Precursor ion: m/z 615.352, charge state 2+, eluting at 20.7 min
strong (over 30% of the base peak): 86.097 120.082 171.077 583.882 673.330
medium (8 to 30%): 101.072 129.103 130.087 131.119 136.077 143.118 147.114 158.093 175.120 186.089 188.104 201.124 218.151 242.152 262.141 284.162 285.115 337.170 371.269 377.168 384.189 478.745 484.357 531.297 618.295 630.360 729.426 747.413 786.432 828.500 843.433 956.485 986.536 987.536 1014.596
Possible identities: {"[Carbamidomethyl]-ASSVVVSGTPIR": "35%"}
Observed mass: 1228.689 Da
Explained peaks: 86.10 [immonium L/I] | 158.09 [y1-NH3] | 101.07 [a1] | 729.43 [y7] | 175.12 [y1] | 828.50 [y8] | 630.36 [y6] | 384.19 [b4-H2O] | 1014.60 [y10] | 188.10 [a2]

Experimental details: Sampled organism(s): Homo sapiens. Sample details: material: kidney biopsy, formalin-fixed paraffin-embedded; clinical group: focal segmental glomerulosclerosis (children). Peptides were generated by digestion with trypsin. Instrument: Q Exactive HF; fragmentation: HCD.